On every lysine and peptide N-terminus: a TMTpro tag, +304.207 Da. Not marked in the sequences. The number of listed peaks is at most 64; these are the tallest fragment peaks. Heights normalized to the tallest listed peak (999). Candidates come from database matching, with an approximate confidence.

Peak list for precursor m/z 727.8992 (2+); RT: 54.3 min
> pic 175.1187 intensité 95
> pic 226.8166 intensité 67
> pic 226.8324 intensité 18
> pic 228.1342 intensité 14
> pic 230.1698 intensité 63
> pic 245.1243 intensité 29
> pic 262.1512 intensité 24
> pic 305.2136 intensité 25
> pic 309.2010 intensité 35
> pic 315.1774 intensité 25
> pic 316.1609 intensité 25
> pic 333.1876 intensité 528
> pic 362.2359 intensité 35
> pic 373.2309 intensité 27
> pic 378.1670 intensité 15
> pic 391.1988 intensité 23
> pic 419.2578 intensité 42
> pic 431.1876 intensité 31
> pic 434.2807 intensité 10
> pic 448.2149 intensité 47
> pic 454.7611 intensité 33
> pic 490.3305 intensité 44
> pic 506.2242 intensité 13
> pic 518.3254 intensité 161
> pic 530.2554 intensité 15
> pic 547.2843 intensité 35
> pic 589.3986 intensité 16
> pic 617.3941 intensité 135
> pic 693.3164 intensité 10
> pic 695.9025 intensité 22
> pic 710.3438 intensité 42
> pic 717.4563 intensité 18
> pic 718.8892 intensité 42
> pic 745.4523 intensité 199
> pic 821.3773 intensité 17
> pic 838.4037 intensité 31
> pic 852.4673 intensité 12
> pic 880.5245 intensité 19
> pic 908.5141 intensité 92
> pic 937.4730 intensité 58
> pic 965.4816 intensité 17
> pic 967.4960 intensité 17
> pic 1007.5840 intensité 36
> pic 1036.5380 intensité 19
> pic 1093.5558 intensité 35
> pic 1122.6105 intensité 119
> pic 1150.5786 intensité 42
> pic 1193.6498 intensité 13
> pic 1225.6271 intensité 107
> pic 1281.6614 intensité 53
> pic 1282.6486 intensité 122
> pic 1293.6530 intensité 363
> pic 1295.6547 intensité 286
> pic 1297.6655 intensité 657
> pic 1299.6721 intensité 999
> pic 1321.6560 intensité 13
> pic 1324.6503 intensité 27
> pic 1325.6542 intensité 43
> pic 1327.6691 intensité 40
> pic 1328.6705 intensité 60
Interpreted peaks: 333.1876 (y3), 745.4523 (b5), 518.3254 (b3), 617.3941 (b4), 1122.6105 (b8), 175.1187 (y1), 908.5141 (b6), 937.4730 (y8), 448.2149 (y4), 490.3305 (a3), 718.8892 (precursor-H2O(2+)), 710.3438 (y6), 419.2578 (b2), 1007.5840 (b7), 1093.5558 (y10), 362.2359 (b1), 547.2843 (y5), 431.1876 (y4-NH3), 838.4037 (y7), 245.1243 (y2-NH3), 315.1774 (y3-H2O), 305.2136 (tag ion), 316.1609 (y3-NH3), 262.1512 (y2), 391.1988 (int VQY), 880.5245 (a6), 1036.5380 (y9), 717.4563 (a5), 821.3773 (y7-NH3), 589.3986 (a4), 378.1670 (int YVD), 530.2554 (y5-NH3), 1193.6498 (b9), 506.2242 (int QYVD), 693.3164 (y6-NH3)
Sequence: GGVVQYVDASR
Reliability: 99%
PTMs: only the fixed ones
Elemental formula: C57[13C]7H104N16[15N]2O20
Mass error: -0.8 ppm
Matched intensity: 40%
Bond coverage: 10 of 10
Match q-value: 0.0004

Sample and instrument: Digestion was done with trypsin. Mass spectrometer: Orbitrap Fusion Lumos.